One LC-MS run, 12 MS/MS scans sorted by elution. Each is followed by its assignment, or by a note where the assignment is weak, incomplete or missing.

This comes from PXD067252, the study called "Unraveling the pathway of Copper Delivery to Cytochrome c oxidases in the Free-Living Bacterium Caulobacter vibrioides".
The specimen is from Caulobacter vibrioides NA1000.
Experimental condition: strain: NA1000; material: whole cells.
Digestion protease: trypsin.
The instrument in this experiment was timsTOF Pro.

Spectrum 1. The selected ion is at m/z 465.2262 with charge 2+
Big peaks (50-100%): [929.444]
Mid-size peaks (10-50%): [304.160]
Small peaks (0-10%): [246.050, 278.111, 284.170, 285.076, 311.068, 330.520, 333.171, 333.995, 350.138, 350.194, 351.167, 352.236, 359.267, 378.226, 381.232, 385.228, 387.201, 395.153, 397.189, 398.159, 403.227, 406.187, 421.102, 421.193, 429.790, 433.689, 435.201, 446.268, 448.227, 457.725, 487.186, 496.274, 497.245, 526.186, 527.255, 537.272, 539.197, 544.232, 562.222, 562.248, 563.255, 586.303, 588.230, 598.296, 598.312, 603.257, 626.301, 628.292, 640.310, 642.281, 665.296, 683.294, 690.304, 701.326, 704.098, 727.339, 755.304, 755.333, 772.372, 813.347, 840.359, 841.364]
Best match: no confident match

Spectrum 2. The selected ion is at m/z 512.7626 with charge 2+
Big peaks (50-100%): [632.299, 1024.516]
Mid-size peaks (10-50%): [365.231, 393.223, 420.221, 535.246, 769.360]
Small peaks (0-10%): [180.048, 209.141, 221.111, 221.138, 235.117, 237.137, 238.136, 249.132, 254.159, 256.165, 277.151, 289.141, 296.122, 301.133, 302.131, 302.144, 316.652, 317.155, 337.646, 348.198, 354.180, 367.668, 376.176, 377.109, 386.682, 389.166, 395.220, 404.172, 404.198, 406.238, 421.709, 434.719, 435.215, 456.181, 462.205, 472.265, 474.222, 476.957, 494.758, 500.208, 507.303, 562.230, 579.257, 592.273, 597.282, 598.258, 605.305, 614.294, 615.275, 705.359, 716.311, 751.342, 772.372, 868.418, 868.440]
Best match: not identified

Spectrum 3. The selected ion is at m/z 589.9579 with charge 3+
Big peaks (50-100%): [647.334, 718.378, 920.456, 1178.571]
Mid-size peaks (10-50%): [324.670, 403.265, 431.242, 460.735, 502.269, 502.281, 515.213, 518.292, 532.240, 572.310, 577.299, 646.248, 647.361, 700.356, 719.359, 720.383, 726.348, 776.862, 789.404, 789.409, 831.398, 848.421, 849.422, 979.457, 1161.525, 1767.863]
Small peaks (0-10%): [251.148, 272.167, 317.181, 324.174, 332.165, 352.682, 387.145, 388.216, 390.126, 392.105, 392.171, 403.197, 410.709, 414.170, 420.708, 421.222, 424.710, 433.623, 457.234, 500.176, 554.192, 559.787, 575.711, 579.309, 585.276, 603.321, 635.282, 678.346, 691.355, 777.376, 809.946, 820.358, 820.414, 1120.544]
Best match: unidentified

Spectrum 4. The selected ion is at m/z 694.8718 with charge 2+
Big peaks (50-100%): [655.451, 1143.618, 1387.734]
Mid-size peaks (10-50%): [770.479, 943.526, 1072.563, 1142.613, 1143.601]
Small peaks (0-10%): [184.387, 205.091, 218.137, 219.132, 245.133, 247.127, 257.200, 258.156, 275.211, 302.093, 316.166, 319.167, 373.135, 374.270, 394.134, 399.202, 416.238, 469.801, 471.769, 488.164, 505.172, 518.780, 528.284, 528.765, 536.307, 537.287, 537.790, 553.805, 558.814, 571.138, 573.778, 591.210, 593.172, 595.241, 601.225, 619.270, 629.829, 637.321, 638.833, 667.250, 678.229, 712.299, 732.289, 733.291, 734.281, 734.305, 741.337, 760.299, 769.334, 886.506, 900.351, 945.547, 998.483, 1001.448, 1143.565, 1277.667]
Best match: unknown
Seems to contain ions of: IMAEGDDPALVKK/2 at m/z 693.87, with b2 245.133, b3 316.166, y6 655.451, b7 732.289, y7 770.479, y11 1142.613

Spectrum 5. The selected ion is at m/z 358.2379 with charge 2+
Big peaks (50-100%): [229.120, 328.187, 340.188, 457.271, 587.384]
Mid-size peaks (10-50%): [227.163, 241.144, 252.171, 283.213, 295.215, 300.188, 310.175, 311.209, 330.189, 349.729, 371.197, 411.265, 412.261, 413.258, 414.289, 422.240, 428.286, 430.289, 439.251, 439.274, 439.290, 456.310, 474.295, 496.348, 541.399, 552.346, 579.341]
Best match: LKGLLTA, probability 35%
What each peak is: [(474.295, "y5"), (349.729, "precursor-NH3 2+")]

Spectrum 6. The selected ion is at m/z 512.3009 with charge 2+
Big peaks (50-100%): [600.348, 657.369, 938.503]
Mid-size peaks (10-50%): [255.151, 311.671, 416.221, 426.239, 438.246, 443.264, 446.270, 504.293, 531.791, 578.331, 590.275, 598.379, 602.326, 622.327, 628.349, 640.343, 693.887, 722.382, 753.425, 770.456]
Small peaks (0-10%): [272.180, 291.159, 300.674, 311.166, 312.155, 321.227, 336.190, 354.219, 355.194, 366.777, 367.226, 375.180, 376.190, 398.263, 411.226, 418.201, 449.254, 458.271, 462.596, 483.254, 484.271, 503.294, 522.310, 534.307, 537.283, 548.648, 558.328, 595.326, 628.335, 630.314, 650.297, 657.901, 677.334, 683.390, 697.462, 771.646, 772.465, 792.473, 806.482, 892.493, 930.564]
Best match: RPLGPGSALR, probability 40%
What each peak is: [(446.270, "y4"), (503.294, "y5"), (600.348, "y6"), (300.674, "y6 2+"), (657.369, "y7"), (770.456, "y8"), (578.331, "b6"), (640.343, "y7-NH3"), (753.425, "y8-NH3"), (504.293, "b5-NH3")]

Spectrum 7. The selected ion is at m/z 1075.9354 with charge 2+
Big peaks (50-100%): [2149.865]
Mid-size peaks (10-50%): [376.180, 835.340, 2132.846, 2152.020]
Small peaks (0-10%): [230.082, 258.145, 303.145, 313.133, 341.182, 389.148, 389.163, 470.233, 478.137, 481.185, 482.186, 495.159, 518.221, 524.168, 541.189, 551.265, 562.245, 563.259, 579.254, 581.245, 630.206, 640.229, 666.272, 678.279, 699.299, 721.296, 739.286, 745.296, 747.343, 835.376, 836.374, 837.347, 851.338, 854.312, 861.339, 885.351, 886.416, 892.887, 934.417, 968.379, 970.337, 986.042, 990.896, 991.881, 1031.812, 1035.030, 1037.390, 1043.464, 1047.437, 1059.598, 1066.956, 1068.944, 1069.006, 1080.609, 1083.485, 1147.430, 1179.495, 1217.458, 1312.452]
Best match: unassigned

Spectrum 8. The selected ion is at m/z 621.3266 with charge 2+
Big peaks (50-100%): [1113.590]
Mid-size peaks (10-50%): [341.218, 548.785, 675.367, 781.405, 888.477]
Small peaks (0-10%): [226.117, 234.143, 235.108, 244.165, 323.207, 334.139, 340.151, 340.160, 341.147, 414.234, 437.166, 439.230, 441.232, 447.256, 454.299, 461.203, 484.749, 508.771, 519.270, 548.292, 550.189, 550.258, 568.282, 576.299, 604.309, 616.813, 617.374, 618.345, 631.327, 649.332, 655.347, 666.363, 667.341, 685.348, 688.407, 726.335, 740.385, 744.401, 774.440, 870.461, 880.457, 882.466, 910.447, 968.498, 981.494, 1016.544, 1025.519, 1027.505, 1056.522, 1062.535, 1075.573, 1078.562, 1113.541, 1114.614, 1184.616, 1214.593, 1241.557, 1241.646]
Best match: unidentified
Seems to contain ions of: IDYRPVHSYTMSDDIAYIPPK/4 at m/z 621.06, with y2 244.165, y3 341.218, y4 454.299, y6 688.407, b6 744.401, b8 968.498

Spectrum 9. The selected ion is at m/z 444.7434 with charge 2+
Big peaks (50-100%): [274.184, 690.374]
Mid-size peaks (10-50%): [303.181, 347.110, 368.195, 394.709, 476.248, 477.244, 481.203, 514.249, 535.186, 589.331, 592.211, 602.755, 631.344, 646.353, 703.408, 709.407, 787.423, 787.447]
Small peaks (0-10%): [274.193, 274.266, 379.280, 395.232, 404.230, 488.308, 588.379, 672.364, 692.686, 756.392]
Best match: no reliable match

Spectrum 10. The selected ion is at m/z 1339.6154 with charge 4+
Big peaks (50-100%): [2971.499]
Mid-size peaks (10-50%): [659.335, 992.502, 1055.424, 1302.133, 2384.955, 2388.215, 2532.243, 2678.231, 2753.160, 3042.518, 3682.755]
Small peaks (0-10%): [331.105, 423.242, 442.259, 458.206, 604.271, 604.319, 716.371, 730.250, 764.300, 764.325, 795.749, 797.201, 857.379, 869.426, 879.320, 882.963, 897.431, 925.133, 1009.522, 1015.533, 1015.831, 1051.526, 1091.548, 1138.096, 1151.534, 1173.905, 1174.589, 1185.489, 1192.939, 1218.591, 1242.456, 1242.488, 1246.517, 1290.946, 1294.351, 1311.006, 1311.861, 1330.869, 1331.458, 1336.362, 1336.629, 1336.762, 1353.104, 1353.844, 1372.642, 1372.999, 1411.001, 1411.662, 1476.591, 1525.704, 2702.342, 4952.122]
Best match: unknown

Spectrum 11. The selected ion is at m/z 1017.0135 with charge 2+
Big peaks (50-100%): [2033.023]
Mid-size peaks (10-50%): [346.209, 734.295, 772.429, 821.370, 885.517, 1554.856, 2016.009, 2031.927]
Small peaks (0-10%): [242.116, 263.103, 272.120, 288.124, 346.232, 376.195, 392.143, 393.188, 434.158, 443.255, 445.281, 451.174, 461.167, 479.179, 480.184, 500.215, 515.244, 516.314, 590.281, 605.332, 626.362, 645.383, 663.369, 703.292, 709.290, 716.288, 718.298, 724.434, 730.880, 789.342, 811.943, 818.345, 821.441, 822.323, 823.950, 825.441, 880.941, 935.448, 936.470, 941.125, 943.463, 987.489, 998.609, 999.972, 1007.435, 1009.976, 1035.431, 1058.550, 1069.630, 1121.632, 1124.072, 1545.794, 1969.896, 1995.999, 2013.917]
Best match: unknown
Seems to contain ions of: FDQSPSATEALLQQAVAAGK/2 at m/z 1016.52, with b2 263.103, y4 346.209, y6 516.314, y8 772.429, y9 885.517, y11 1069.630, y16 1554.856

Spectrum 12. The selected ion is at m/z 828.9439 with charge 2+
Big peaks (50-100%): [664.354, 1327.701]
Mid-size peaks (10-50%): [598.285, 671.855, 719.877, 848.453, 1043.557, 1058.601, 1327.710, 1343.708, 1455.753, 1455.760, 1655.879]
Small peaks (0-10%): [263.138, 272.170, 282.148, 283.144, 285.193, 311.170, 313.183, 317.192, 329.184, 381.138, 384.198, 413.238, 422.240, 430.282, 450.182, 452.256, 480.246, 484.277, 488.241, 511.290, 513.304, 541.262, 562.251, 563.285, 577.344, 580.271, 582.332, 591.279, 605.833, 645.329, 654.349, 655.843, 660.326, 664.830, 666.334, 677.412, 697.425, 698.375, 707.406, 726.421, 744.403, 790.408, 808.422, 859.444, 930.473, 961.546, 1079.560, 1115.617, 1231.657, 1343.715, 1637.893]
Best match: no confident match